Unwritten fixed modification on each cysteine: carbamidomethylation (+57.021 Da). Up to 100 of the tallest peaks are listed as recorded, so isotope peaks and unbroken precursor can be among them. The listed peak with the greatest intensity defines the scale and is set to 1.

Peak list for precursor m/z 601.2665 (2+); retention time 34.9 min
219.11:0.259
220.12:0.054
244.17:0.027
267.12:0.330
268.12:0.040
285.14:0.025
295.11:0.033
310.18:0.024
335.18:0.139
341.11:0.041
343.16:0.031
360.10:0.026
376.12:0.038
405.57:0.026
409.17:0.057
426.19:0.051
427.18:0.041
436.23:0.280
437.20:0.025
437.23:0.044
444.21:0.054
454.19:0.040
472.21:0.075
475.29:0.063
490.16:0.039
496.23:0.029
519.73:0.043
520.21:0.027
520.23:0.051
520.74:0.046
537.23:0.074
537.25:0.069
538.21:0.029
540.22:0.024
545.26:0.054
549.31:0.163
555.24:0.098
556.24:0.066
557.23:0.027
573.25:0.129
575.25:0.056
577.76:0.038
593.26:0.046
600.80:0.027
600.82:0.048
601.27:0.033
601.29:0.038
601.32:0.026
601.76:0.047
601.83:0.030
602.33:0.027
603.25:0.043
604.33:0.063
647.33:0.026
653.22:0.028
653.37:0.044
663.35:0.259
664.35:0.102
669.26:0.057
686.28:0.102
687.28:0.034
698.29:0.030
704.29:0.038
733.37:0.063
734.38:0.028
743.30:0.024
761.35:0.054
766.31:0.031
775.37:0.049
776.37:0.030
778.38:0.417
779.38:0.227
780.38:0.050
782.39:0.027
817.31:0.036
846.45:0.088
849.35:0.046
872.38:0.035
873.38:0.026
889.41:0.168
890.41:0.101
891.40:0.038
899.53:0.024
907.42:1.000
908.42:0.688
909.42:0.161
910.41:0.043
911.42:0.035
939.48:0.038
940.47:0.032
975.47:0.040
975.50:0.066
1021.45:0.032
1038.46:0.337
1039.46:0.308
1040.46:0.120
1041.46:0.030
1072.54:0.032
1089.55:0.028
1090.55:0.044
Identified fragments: 267.12 is a2+; 268.12 is a2+ iso1; 295.11 is b2+; 335.18 is y3+; 376.12 is int(MED); 436.23 is y4+; 437.23 is y4+ iso1; 444.21 is int(DNLT); 472.21 is int(EDNL); 519.73 is y9++; 520.23 is y9++ iso1; 520.74 is y9++ iso2; 549.31 is y5+; 601.27 is p++; 653.22 is b5+; 663.35 is y6+; 664.35 is y6+ iso1; 761.35 is y7-NH3+; 766.31 is b6+; 778.38 is y7+; 779.38 is y7+ iso1; 780.38 is y7+ iso2; 849.35 is b7-H2O+; 889.41 is y8-H2O+; 890.41 is y8-H2O+ iso1; 907.42 is y8+; 908.42 is y8+ iso1; 909.42 is y8+ iso2; 1021.45 is y9-NH3+; 1038.46 is y9+; 1039.46 is y9+ iso1; 1040.46 is y9+ iso2; 1041.46 is y9+ iso3
Peptide call: YMEDNLTMGK
Estimated probability: 99%
Chemical formula: C50H80N12O18S2; Theoretical neutral mass: 1200.5155 Da; Precursor mass error: +2.5 ppm; Bonds covered: 7 of 9; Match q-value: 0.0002; Neutral mass: 1200.518 Da; Residues the ladder does not order: M8-K10

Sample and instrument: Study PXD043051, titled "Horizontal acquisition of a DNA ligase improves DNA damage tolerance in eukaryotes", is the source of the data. Source organism: Adineta vaga. Soluble protein extraction by Dounce lysis, dialysis, FASP tryptic digestion, nanoUHPLC (C18 25 cm) on timsTOF Pro (Bruker) nanoLC-MS/MS. Cleavage enzyme: trypsin. Instrument for these spectra: timsTOF Pro.